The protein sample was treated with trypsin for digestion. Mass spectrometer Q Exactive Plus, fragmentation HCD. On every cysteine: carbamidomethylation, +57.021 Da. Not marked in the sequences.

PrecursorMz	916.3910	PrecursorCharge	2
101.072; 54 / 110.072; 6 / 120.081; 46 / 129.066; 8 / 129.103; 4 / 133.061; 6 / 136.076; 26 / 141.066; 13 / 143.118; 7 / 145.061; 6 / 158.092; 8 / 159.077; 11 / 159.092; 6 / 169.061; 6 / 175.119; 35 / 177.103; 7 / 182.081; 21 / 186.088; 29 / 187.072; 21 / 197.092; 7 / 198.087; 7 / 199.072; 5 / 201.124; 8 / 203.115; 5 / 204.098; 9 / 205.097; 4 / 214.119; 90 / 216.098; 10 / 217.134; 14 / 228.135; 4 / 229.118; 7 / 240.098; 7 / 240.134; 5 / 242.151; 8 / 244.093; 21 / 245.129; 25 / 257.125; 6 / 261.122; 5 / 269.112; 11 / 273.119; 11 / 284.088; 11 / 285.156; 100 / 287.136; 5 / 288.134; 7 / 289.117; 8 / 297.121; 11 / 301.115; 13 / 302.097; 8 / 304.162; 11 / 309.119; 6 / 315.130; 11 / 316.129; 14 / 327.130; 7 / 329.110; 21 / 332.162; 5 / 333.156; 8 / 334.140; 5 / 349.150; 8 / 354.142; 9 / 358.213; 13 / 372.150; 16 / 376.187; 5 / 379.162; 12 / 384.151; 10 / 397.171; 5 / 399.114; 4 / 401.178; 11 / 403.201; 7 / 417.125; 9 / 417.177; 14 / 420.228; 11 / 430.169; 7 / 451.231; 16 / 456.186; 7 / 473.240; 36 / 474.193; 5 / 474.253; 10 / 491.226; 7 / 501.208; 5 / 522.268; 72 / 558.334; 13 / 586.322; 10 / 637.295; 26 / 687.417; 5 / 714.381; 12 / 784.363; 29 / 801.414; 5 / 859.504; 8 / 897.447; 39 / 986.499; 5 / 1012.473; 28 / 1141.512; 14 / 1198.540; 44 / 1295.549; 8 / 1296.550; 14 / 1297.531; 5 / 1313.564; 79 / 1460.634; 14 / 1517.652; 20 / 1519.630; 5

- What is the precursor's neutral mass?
  Mass (neutral) 1830.767 Da, computed as (m/z − 1.00728) × 2.

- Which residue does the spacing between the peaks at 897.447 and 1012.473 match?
  Here the gap is 115.026, a match for aspartate (D) with its residue mass of 115.027.

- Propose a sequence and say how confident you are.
  ADQGFN(deam)GEDLFDAFER
Reliability: firm, 99%

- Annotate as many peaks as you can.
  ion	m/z
Imm-Q	101.072
Imm-F	120.081
y1-NH3	158.092
a2	159.077
b2-H2O	169.061
y1	175.119
b2	187.072
internal-N(deam)GE-H2O	284.088
a3	287.136
b3-H2O	297.121
internal-DQG	301.115
internal-N(deam)GE	302.097
y2	304.162
b3	315.130
internal-QGF	333.156
internal-FDA	334.140
b4-H2O	354.142
b4	372.150
internal-DLF	376.187
internal-N(deam)GED	417.125
y3	451.231
b5-H2O	501.208
y4	522.268
y5	637.295
y6	784.363
y7	897.447
y8	1012.473
y9	1141.512
y10	1198.540
y11-H2O	1295.549
y11-NH3	1296.550
y11	1313.564
y12	1460.634
y13	1517.652

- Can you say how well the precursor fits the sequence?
  The m/z calculates to 916.3921, so the error is -1.2 ppm.

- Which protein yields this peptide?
  Cell division protein ZipA (A1356_05050, A0A291IH71, Methylomonas koyamae), residues 125 to 140; the same sequence is also encoded elsewhere (other genes: 1).

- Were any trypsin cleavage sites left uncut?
  None were missed.

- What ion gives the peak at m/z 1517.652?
  m/z 1517.652 is due to y13, that is, the last 13 residues (GFNGEDLFDAFER), charge 1+.